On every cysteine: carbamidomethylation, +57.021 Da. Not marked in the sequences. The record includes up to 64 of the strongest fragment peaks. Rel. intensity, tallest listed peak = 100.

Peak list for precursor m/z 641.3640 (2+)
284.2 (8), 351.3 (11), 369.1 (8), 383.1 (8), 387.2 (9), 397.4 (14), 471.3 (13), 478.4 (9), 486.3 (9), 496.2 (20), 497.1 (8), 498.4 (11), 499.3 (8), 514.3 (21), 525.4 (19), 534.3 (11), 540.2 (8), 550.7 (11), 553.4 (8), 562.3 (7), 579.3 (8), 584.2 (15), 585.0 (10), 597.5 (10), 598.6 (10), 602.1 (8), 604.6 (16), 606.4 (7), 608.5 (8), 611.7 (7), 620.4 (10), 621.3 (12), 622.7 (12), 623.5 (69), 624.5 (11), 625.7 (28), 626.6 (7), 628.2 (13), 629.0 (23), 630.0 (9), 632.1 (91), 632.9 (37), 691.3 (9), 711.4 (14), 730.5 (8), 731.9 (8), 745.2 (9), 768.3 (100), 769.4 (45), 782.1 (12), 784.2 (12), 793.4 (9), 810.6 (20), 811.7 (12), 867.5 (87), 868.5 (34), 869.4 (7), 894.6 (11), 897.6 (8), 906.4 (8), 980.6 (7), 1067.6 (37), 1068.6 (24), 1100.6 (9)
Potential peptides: {"LTSIVGNVFGFK": "99%"}
PTMs: none; Molecular formula: C61H96N14O16; Calculated mass: 1280.7129 Da; Precursor error: +0.4 ppm; Matched intensity: 51%; Backbone bonds with an ion: 8 of 11; Observed mass: 1280.713 Da
Fragment matches:
768.3,y7
632.1,parent-H2O 2+
867.5,y8
769.4,y7 13C
1067.6,y10
868.5,y8 13C
1068.6,y10 13C
514.3,b5
496.2,b5-H2O
711.4,y6
534.3,y10 2+
498.4,y4
351.3,y3
597.5,y5
486.3,a5
387.2,a4
284.2,b3-H2O
579.3,y5-H2O
553.4,b6-H2O
497.1,b5-H2O 13C
980.6,y9

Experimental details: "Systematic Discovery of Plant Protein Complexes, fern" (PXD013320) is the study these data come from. The sample derives from Ceratopteris richardii. Sample conditions: run type: fraction series; material: frond extract; extract: native extract, size exclusion chromatography. Digestion enzyme: trypsin. MS instrument: Orbitrap Fusion. Fragment masses are of low resolution, good to about 0.5 m/z.